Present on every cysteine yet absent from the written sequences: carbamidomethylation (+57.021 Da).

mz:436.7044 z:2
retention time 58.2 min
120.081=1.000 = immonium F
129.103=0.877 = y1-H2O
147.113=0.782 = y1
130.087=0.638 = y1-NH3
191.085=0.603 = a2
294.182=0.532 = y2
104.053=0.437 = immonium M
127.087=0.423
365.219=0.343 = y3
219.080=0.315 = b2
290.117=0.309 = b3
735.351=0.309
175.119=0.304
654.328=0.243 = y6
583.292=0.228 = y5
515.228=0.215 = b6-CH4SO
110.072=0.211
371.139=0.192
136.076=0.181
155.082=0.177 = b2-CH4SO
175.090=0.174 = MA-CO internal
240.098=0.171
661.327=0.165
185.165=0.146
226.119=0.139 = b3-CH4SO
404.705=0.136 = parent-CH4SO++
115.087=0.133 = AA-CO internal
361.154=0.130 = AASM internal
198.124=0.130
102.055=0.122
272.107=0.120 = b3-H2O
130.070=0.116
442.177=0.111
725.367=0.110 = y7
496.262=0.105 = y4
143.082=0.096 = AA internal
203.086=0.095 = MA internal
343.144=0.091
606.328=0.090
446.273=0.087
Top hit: M[+15.9949]AASMAFK
Certainty: almost certain
Precursor mass error: +1.2 ppm
Matched intensity: 74%
Residues the ladder does not order: none

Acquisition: Origin (species): Bordetella bronchiseptica. Sample conditions: material: cells; medium: Stainer-Scholte medium. The proteins underwent trypsin digestion. Recorded on Q Exactive.